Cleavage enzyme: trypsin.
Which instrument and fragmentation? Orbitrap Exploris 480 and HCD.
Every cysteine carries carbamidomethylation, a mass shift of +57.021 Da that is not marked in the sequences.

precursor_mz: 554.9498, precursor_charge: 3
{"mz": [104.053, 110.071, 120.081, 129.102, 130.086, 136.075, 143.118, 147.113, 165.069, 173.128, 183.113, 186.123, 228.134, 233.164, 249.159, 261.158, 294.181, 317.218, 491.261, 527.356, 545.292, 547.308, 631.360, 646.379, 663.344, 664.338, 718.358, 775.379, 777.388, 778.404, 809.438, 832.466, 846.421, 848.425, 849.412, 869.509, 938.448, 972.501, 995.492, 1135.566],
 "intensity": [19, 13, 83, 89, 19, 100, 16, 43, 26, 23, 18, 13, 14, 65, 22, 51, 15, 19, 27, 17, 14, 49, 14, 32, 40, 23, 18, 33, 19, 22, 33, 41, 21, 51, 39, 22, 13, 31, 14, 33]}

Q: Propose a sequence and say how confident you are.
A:
- LNDGKYYYVTEGLK (99%)

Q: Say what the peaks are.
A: 147.11 -> y_1, 317.22 -> y_3, 547.31 -> y_5, 646.38 -> y_6, 809.44 -> y_7, 972.50 -> y_8, 1135.57 -> y_9, 718.36 -> y_12++, 775.38 -> y_13++, 228.13 -> b_2, 129.10 -> y_1-H2O, 130.09 -> y_1-NH3, 136.08 -> imm Y

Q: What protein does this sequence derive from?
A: Multidrug resistance protein MdtE (mdtE_3, A0A6N2X0K3, Bacteroides intestinalis), residues 329 to 342; it is shared, with other genes numbering 5.